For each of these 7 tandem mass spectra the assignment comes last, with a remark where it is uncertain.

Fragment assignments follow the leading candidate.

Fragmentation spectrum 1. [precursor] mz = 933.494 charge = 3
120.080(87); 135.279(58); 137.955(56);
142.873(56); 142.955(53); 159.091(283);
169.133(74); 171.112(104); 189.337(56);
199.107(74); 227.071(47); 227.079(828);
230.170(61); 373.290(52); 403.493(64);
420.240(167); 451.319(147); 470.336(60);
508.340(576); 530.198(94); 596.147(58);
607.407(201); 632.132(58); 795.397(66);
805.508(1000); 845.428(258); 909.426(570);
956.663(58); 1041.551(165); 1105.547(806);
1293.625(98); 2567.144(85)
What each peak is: y1 (451.32); y2 (508.34); y3 (607.41); y5 (805.51); b1 (420.24); b5 (909.43); b7 (1105.55); b5-CH4SO (845.43); b7-CH4SO (1041.55); internal PT-CO (171.11); internal PT (199.11); internal WNND (530.20); immonium F (120.08); immonium W (159.09)
Candidates:
- [+304.2071]-DM[+15.9949]INDPVWNNDVFLPTVGK[+304.2071] - probable, 90%
Molecular formula: C114[13C]14H198N26[15N]4O37S | Matched intensity: 71% | Cleavages seen: 7 of 18 | Order not fixed by the main ion series: M2-D5, P6-V7, W8-L14, P15-T16

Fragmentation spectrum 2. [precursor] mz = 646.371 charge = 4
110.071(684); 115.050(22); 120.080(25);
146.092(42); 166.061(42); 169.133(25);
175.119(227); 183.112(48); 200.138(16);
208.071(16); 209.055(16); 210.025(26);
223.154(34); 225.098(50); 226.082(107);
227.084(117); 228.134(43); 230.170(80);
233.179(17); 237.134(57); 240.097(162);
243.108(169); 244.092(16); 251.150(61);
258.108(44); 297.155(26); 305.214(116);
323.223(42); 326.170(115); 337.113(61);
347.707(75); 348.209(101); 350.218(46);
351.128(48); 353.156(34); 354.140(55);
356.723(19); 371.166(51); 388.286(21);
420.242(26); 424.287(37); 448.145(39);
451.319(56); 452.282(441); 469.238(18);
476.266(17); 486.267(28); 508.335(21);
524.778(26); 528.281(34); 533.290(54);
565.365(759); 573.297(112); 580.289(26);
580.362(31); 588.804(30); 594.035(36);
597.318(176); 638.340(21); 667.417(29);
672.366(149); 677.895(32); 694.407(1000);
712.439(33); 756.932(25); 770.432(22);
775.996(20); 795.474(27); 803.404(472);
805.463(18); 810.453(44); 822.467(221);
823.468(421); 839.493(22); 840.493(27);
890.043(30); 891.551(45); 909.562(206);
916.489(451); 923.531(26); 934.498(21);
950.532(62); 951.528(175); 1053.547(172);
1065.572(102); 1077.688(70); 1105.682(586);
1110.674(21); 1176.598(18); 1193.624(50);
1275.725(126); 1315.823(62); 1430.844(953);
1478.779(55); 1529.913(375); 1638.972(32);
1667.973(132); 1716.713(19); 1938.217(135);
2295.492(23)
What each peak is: y1 (175.12); y4 (486.27); y5 (573.30); y6 (672.37); y7 (803.40); y8 (916.49); y9 (1053.55); b1 (420.24); b3 (909.56); b5 (1105.68); b7 (1315.82); b8 (1430.84); b9 (1529.91); y4-NH3 (469.24); b3-H2O (891.55); a5 (1077.69); internal HL-CO (223.15); internal VH (237.13); internal HL (251.15); internal PID (326.17); internal VHL (350.22); immonium H (110.07); tag ion (305.21)
Candidates:
- [+304.2071]-DGK[+304.2071]PVPIDVHLMVSPVDR - secure, 99%
Molecular formula: C103[13C]14H194N26[15N]4O32S | Matched intensity: 44% | Cleavages seen: 12 of 17 | Order not fixed by the main ion series: G2-K3, P4-V5, P6-I7, P15-D17

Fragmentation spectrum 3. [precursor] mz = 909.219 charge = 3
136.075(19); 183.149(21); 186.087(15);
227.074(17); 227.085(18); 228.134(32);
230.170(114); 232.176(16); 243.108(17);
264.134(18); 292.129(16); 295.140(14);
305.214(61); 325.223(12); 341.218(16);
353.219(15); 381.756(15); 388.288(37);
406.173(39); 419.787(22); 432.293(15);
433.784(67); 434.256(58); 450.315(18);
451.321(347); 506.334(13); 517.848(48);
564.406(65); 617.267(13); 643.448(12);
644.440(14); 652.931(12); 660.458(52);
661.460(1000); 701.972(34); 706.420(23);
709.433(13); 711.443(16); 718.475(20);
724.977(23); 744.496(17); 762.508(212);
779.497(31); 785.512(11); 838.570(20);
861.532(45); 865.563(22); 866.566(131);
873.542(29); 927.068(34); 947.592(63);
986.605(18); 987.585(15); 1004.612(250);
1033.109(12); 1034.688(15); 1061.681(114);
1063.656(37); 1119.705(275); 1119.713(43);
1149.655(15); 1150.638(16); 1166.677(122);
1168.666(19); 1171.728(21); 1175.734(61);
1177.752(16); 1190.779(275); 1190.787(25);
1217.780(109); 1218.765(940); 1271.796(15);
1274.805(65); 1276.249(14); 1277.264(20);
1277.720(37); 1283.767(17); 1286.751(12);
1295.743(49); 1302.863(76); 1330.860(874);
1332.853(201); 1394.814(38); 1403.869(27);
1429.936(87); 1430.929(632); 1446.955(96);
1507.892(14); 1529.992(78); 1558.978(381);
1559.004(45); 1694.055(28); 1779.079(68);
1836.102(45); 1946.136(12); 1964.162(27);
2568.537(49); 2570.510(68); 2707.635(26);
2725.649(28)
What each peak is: y1 (451.32); y2 (564.41); y3 (661.46); y4 (762.51); y4++ (381.76); y6 (947.59); y7 (1004.61); y9 (1295.74); y10 (1394.81); y11 (1507.89); b1 (434.26); b2 (866.57); b2++ (433.78); b5 (1119.71); b6 (1218.77); b8 (1430.93); b9 (1558.98); b10++ (861.53); b11 (1779.08); b12 (1836.10); b13 (1964.16); b14++ (1033.11); y3-H2O (643.45); y3-NH3 (644.44); y4-H2O (744.50); y5-NH3 (873.54); y7-H2O (986.61); y7-NH3 (987.59); y8-H2O (1149.66); y8-NH3 (1150.64); y9-H2O (1277.72); b13-H2O (1946.14); a2 (838.57); a6 (1190.78); prec (2725.65); internal GQ (186.09); internal VQ (228.13); internal GGQ (243.11); internal QY-CO (264.13); internal QY (292.13); internal IVQ (341.22); internal PVGV (353.22); internal QYGG (406.17); immonium Y (136.08); tag ion (305.21)
Candidates:
- [+304.2071]-EK[+304.2071]PVGVIVQYGGQTPLK[+304.2071] - secure, 99%
Molecular formula: C107[13C]21H212N24[15N]6O33 | Matched intensity: 64% | Cleavages seen: 14 of 16 | Order not fixed by the main ion series: P3-G5

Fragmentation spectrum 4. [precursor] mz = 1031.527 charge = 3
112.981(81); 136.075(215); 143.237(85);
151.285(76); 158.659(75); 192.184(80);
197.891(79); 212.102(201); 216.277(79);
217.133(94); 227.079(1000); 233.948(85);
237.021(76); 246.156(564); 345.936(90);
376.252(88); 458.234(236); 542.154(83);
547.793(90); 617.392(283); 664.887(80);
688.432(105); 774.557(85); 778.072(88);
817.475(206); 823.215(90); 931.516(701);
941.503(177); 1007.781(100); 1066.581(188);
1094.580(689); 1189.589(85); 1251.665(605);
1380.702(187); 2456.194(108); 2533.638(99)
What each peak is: y2 (246.16); y4 (458.23); y9 (941.50); y12 (1251.67); y13 (1380.70); b1 (376.25); b4 (617.39); b5 (688.43); b6 (817.48); b7 (931.52); b8 (1094.58); a8 (1066.58); internal PN (212.10); immonium Y (136.08)
Candidates:
- [+304.2071]-AGIAAENYPFC[+57.0215]TIEPNVGVVEVPDAR - probable, 90%
Molecular formula: C131[13C]7H215N33[15N]2O43S | Matched intensity: 61% | Cleavages seen: 11 of 25 | Order not fixed by the main ion series: G2-A4, P9-I13, P15-V17, G18-V22, P23-D24, A25-R26

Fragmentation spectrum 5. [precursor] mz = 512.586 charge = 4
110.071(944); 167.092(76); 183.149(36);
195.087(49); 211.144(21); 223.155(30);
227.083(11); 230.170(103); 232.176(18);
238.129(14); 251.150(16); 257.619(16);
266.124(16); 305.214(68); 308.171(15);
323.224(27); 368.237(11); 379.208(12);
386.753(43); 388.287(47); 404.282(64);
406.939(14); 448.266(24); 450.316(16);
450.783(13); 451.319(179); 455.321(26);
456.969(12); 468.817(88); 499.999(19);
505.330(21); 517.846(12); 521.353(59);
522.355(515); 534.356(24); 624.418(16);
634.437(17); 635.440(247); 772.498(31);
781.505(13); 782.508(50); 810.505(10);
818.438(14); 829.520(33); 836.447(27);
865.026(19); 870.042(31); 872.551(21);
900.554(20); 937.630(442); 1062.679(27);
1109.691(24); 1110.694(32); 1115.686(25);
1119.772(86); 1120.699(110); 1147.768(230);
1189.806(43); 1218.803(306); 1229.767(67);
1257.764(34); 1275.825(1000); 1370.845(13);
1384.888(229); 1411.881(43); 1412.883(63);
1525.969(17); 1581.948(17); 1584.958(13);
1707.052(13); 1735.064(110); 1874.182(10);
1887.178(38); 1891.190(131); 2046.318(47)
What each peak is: y1 (451.32); y2 (522.36); y3 (635.44); y4 (772.50); y4++ (386.75); y5 (829.52); y6 (900.55); y6++ (450.78); y8 (1110.69); b1 (404.28); b2 (505.33); b3 (937.63); b4++ (517.85); b5 (1147.77); b6 (1218.80); b7 (1275.83); b8 (1412.88); b9 (1525.97); a5 (1119.77); a8 (1384.89); internal GH-CO (167.09); internal PL-CO (183.15); internal GH (195.09); internal PL (211.14); internal HL-CO (223.16); internal HL (251.15); internal AGH (266.12); internal GHL (308.17); internal LAGH (379.21); internal TK[+304.2071] (534.36); immonium H (110.07); tag ion (305.21)
Candidates:
- [+304.2071]-VTK[+304.2071]PLAGHLAK[+304.2071] - secure, 99%
Molecular formula: C76[13C]21H166N18[15N]6O22 | Matched intensity: 77% | Cleavages seen: 10 of 10 | Order not fixed by the main ion series: none

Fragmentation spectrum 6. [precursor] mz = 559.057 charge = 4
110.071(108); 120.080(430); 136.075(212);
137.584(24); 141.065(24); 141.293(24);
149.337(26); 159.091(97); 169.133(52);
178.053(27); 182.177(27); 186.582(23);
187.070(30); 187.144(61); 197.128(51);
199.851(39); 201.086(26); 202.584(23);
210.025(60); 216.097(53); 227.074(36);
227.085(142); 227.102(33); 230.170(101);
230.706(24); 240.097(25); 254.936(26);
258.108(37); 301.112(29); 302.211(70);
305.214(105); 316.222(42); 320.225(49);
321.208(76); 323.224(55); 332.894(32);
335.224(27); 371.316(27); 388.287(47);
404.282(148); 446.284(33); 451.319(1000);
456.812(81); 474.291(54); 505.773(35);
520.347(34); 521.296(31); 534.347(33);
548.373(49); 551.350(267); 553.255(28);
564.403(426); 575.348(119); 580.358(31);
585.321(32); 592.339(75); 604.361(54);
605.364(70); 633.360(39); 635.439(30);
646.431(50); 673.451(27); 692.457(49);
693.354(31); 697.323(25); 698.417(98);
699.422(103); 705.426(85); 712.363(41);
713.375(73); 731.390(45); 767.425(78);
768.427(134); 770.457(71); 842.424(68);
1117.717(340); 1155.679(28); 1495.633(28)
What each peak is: y1 (451.32); y2 (564.40); y3 (635.44); y4 (692.46); b1 (404.28); b2 (551.35); b3 (698.42); internal SGA (216.10); internal GAE-H2O (240.10); internal GAE (258.11); internal NEG (301.11); immonium F (120.08); tag ion (305.21)
Candidates:
- [+304.2071]-VFFANSGAEANEGAIK[+304.2071] - probable, 90%
Molecular formula: C88[13C]14H159N21[15N]4O30 | Matched intensity: 42% | Cleavages seen: 7 of 15 | Order not fixed by the main ion series: A4-E12

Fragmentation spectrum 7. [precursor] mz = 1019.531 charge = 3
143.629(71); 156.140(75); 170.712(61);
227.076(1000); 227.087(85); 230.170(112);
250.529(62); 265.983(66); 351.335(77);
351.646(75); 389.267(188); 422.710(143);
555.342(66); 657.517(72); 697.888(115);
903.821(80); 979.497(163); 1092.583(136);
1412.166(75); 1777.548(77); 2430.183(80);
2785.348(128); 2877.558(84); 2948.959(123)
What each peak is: y4++ (389.27); b8 (979.50); b9 (1092.58)
Candidates:
- [+304.2071]-DGGASSTVLVQNDDGSAQTGDIGK[+304.2071]R - uncertain, 60%
- something unlisted - uncertain, 40%

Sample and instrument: Protein cleavage by trypsin. The mass spectrometer used for acquisition was Orbitrap Exploris 480. Processing: isotope clusters collapsed and converted to charge 1; other peaks left as measured.